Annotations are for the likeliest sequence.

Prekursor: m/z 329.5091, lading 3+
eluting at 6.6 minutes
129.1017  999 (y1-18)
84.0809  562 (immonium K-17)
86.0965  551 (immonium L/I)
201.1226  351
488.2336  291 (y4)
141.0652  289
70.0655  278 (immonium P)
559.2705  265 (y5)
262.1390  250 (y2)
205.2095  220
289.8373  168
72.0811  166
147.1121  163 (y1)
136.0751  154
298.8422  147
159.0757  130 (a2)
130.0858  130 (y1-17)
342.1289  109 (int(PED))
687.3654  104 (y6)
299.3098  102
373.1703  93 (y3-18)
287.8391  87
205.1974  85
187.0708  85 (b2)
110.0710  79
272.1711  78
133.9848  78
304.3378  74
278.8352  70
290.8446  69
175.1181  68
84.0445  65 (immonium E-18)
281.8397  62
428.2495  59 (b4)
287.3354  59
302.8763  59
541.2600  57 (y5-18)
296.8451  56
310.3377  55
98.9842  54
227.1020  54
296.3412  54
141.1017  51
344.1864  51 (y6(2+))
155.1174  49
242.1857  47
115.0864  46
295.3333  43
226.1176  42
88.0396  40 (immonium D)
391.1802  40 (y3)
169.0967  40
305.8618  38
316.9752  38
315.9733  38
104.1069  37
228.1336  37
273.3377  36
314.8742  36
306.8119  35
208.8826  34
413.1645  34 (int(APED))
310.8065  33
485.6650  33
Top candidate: ADIKAPEDK [high, 99%]
Modified residues: none | Molecular formula: C42H71N11O16 | Precursor mass error: -2.6 ppm | Backbone bonds with an ion: 7 of 8 | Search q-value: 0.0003 | Protein: ATP synthase F(1) complex subunit gamma, mitochondrial (Atp5f1c, Q91VR2) | Precursor neutral mass: 985.505 Da | Residues the ladder does not order: A1-D2

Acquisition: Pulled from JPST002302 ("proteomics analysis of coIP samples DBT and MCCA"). The sample was sourced from Mus musculus. Sample conditions: genotype: wild type; treatment: IgG control pull-down. The digest was prepared with trypsin. Instrument: Q Exactive (fragmentation by HCD).